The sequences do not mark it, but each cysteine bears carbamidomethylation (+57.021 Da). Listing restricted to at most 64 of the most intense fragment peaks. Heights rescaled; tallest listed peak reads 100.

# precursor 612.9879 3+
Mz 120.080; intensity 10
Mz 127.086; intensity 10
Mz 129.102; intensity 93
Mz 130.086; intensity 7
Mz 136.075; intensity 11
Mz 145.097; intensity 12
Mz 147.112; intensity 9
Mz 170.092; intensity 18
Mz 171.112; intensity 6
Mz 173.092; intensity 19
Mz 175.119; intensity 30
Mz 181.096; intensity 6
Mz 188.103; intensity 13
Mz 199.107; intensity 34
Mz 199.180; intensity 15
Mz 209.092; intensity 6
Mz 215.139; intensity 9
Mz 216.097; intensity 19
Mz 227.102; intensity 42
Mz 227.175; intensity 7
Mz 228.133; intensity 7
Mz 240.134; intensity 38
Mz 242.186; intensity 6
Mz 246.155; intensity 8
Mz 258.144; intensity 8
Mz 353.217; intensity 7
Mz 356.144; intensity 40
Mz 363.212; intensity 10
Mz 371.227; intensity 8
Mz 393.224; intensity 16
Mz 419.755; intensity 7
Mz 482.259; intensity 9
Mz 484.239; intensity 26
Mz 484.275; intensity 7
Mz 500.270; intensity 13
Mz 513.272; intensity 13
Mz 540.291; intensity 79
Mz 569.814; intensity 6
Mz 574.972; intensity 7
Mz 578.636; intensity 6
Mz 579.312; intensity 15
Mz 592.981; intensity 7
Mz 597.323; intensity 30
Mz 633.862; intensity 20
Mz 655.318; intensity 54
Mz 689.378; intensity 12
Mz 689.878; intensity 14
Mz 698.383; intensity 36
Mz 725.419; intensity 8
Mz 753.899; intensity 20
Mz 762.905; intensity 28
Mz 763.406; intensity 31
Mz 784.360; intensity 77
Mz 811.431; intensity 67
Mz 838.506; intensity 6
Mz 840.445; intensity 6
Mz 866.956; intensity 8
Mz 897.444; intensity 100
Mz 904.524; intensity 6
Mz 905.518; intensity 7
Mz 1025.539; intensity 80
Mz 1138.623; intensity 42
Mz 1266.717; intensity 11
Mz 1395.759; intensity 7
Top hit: (+43.01)-ATPEEKLKLEDFFAR (99%)
Modifications: carbamylation on the N-terminus; Elemental formula: C83H129N21O26; Precursor error: +0.1 ppm; Matched intensity: 78%; Protein match: Glucose-6-phosphate 1-dehydrogenase (G6PD, P11413); Location: 90-104
Explained peaks:
y7: 897.444
y8: 1025.539
y4: 540.291
y6: 784.360
y13^2: 811.431
y5: 655.318
int(PE): 227.102
y9: 1138.623
int(PEE): 356.144
int(EK-H2O): 240.134
y11^2: 698.383
int(TP): 199.107
y12^2 iso1: 763.406
y1: 175.119
int(PEEKL): 597.323
y12^2: 762.905
int(PEEK): 484.239
y10^2: 633.862
y12-H2O^2: 753.899
b2: 216.097
y3: 393.224
y11-H2O^2 iso1: 689.878
y8^2: 513.272
a2: 188.103
int(EEKL): 500.270
y11-H2O^2: 689.378
y10: 1266.717
Imm-F: 120.080
int(EKL): 371.227
y2: 246.155
int(EK): 258.144
int(PEEKLK): 725.419
y11: 1395.759
y14^3: 574.972
int(EKL-H2O): 353.217
int(TP-CO): 171.112
int(KL): 242.186
int(TP-H2O): 181.096
int(PE-H2O): 209.092
y9^2: 569.814

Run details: The sample analysed here came from Homo sapiens. Peptides were produced with trypsin as the protease. Precursor fragmentation: HCD.